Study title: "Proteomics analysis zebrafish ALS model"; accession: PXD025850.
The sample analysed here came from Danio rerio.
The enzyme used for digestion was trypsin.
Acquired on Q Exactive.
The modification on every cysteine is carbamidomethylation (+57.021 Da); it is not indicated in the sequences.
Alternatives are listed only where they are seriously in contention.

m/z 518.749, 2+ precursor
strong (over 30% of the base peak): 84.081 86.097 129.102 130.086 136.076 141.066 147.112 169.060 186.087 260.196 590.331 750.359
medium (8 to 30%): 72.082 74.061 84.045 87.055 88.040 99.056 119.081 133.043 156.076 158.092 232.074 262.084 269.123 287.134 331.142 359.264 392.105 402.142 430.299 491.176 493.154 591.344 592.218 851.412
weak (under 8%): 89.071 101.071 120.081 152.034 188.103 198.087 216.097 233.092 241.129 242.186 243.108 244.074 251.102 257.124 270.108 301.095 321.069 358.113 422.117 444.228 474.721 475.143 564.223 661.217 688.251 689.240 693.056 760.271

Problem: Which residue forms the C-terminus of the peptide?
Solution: K (lysine).

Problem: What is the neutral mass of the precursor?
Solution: 1035.483 Da, the result of (m/z minus 1.00728) times 2.

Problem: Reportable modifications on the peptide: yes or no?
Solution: Nope.

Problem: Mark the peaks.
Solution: 147.112 = y1, 260.196 = y2, 359.264 = y3, 430.299 = y4, 590.331 = y5, 750.359 = y6, 851.412 = y7, 186.087 = b2, 287.134 = b3, 129.102 = y1-H2O, 130.086 = y1-NH3, 242.186 = y2-H2O, 169.060 = b2-NH3, 269.123 = b3-H2O, 270.108 = b3-NH3, 760.271 = b7-NH3, 158.092 = a2, 188.103 = int. NT-CO, 198.087 = int. NT-H2O, 216.097 = int. NT, 232.074 = int. CA, 244.074 = int. TC-H2O, 262.084 = int. TC, 321.069 = int. CC, 331.142 = int. CAV, 392.105 = int. CCA, 422.117 = int. TCC, 444.228 = int. CAVI, 491.176 = int. CCAV, 493.154 = int. TCCA, 72.082 = immonium V, 74.061 = immonium T, 84.081 = immonium K-NH3, 86.097 = immonium L/I, 87.055 = immonium N, 133.043 = immonium C(cam)

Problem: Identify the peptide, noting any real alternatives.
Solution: ANTCCAVIK, 0.99

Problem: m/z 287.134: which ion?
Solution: mz=287.134; ion=b3; description=the first 3 residues (ANT), charge 1+